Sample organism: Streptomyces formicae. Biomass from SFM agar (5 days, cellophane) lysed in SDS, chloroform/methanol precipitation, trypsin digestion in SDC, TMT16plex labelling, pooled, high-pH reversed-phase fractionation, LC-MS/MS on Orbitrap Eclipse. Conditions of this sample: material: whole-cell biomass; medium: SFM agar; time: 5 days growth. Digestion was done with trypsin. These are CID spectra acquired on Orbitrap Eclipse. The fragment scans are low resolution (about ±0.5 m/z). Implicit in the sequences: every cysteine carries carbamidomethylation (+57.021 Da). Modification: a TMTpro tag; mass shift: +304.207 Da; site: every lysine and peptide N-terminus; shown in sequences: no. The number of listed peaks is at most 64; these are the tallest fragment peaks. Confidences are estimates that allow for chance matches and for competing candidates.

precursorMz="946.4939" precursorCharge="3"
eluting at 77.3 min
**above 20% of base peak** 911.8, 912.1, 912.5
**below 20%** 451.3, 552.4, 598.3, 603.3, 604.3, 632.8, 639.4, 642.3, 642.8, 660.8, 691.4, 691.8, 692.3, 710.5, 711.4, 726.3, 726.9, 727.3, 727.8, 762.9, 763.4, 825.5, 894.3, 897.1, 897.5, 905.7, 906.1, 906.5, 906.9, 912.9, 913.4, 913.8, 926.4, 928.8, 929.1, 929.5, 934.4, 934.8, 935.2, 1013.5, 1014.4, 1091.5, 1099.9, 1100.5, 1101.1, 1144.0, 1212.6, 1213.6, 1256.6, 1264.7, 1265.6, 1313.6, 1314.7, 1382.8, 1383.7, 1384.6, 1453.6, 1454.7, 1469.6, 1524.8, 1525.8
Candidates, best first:
- N(deam)SIASGITYAVAAGNESTDASTK 90%
Share of listed intensity explained: 22%; Protein: Alkaline serine exoprotease A (KY5_5185, A0A291QFG7); Organism: Streptomyces formicae
Assignments: 451.3 y1; 552.4 y2; 603.3 b3-NH3; 604.3 b3-NH3 isotope; 639.4 y3; 691.4 b4; 692.3 b11++ or y4-H2O; 710.5 y4; 825.5 y5; 1013.5 y7; 1014.4 y7 isotope; 1100.5 b20++ or y20-H2O++; 1212.6 b9; 1256.6 y9; 1313.6 y10; 1314.7 y10 isotope; 1382.8 b11; 1524.8 b13; 1525.8 b13 isotope